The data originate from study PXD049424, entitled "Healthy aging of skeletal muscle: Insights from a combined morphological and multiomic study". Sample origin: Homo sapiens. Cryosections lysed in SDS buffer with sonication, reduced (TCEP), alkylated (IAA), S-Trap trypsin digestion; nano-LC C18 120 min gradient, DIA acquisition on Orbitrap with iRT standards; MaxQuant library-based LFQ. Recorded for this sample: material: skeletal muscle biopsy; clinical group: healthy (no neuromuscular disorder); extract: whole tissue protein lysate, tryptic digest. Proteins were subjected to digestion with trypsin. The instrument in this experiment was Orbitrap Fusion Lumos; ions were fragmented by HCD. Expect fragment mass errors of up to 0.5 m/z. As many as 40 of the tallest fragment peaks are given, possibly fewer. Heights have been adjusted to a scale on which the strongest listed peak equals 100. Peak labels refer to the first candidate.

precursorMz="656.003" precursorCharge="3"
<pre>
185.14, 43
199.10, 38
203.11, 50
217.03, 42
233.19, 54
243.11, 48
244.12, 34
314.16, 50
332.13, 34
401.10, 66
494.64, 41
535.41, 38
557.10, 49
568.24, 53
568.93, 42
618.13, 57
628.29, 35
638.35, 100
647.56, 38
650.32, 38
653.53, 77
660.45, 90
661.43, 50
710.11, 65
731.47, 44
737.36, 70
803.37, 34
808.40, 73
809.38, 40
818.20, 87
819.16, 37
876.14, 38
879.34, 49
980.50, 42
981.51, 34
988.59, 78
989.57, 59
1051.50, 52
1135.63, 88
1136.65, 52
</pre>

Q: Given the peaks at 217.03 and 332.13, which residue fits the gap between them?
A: It works out to 115.10, which fits aspartate (D) (residue mass 115.03).

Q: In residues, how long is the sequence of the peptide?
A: Length: 18 residues.

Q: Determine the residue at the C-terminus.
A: Lysine, K.

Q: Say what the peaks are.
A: 660.45 = y_5+, 731.47 = y_6+, 988.59 = y_9+, 494.64 = y_9++, 1135.63 = y_10+, 568.24 = y_10++, 618.13 = y_11++, 653.53 = y_12++, 710.11 = y_13++, 818.20 = y_15++, 217.03 = b_2+, 332.13 = b_3+, 199.10 = b_2-H2O+, 314.16 = b_3-H2O+, 650.32 = precursor-H2O+++, 661.43 = y_5+ 13C, 989.57 = y_9+ 13C, 1136.65 = y_10+ 13C

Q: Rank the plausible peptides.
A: (+42.01)-SSDSELAVFGEAAPFLRK - very strong, 99%

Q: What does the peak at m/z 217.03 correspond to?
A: mz=217.03; ion=b_2+; description=the first 2 residues (SS), charge 1+